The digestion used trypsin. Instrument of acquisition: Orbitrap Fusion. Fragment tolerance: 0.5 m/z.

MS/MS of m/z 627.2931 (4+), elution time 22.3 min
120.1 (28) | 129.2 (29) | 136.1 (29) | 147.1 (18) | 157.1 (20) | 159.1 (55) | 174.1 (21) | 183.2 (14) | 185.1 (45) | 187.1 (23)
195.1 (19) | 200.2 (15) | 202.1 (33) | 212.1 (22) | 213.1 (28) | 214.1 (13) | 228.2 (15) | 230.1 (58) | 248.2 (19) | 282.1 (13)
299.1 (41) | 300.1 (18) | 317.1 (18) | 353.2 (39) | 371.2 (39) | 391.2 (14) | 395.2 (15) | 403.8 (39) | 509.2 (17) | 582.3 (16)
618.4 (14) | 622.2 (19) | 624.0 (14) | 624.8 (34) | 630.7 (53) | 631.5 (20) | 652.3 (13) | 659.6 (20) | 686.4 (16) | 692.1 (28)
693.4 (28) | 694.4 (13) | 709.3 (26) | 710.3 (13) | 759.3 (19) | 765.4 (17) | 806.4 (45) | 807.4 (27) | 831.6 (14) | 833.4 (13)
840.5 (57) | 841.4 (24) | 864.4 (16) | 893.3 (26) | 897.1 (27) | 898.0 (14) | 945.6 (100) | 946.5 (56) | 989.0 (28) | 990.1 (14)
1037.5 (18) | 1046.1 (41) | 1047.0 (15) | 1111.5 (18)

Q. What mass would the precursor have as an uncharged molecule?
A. 2505.143 Da, obtained as 4 × (m/z − 1.00728).

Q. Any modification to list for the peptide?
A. No reportable modification.

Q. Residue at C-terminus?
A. K, lysine.

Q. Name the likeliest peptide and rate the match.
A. DNSVNSPLYMHHSMSPSLNFTK
Match confidence: secure, 99%

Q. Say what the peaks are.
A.
  120.1 F immonium
  136.1 Y immonium
  147.1 y1
  202.1 a2
  213.1 b2-NH3
  230.1 b2
  248.2 y2
  299.1 b3-H2O
  317.1 b3
  395.2 y3
  403.8 y7++
  509.2 y4
  622.2 y5
  624.8 y11++
  630.7 y16+++
  693.4 y12++
  709.3 y6
  710.3 y6 13C
  759.3 y13++
  806.4 y7
  840.5 y14++
  893.3 y8
  897.1 y15++
  945.6 y16++
  989.0 y17++
  1046.1 y18++
  1111.5 y10

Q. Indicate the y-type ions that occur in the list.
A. y1, y2, y3, y4, y5, y6, y7, y8, y10, y11, y12, y13, y14, y15, y16, y17 and y18.